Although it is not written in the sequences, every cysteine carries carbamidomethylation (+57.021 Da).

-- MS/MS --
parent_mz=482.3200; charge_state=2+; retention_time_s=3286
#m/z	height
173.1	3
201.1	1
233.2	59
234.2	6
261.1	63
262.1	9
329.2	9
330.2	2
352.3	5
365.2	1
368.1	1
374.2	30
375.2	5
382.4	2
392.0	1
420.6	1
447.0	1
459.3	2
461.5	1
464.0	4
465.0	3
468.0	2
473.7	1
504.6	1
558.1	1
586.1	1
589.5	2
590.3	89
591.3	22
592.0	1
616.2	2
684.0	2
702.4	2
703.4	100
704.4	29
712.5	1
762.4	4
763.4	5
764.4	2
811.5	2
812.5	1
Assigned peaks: 365.2 = y3; 590.3 = y5; 703.4 = y6; 352.3 = y6(2+); 261.1 = b2; 374.2 = b3; 811.5 = b7; 233.2 = a2; 375.2 = b3 13C; 591.3 = y5 13C; 704.4 = y6 13C; 812.5 = b7 13C
ID: FIIPQIVK[+6.0201]
Certainty: almost certain, 99%
Mods: a heavy SILAC label on K8 | Monoisotopic mass: 962.6260 Da | Precursor error: -0.6 ppm | Share of listed intensity explained: 84% | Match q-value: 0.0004 | Protein: L-lactate dehydrogenase B chain (Ldhb, P16125) | Location: 120-127 | Protein's organism: Mus musculus | Precursor neutral mass: 962.625 Da

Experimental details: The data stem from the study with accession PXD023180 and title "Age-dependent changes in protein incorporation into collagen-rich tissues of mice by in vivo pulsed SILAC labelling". Species sampled: Mus musculus. Experimental condition: treatment: pulsed SILAC heavy lysine diet. Proteins were digested with trypsin. Fragment ions were generated by CID. Fragment masses are of low resolution, good to about 0.5 m/z.